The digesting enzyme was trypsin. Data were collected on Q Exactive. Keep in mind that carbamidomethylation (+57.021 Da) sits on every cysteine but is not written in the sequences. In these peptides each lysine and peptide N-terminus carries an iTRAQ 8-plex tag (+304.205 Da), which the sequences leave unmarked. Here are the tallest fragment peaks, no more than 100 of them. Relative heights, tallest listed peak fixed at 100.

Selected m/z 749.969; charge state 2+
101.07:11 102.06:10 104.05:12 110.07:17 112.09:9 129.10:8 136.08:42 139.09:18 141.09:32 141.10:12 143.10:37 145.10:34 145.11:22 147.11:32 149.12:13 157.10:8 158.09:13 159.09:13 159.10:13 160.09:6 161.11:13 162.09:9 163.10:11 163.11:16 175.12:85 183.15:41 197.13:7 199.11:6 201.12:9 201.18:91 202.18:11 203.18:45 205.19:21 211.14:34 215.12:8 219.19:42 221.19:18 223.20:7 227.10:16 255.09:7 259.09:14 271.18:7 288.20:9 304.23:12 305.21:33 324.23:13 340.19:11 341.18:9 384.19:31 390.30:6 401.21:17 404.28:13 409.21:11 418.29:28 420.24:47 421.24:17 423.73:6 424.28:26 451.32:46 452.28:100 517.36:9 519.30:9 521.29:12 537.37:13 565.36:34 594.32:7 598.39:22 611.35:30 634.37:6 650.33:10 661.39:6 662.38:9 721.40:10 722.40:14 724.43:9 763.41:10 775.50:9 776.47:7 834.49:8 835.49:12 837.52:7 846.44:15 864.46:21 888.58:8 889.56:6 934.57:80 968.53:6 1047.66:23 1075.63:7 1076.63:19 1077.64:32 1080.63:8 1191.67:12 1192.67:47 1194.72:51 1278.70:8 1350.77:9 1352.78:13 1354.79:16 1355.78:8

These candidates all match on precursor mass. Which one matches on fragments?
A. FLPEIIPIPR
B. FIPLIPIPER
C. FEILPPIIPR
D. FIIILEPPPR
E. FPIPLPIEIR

Choose B, FIPLIPIPER. Matching b and y ions: 6 for A, 11 for B, 3 for C, 5 for D and 5 for E.

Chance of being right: 99%
Peak labels:
102.06 → imm(E)
112.09 → imm(R-NH3)
158.09 → y(1)-NH3
175.12 → y(1)
324.23 → IPL internal
340.19 → IPE internal
384.19 → y(3)-NH3
401.21 → y(3)
424.28 → a(1)
452.28 → b(1)
537.37 → a(2)
565.36 → b(2)
594.32 → y(5)-NH3
611.35 → y(5)
724.43 → y(6)
775.50 → b(4)
837.52 → y(7)
888.58 → b(5)
934.57 → y(8)
1047.66 → y(9)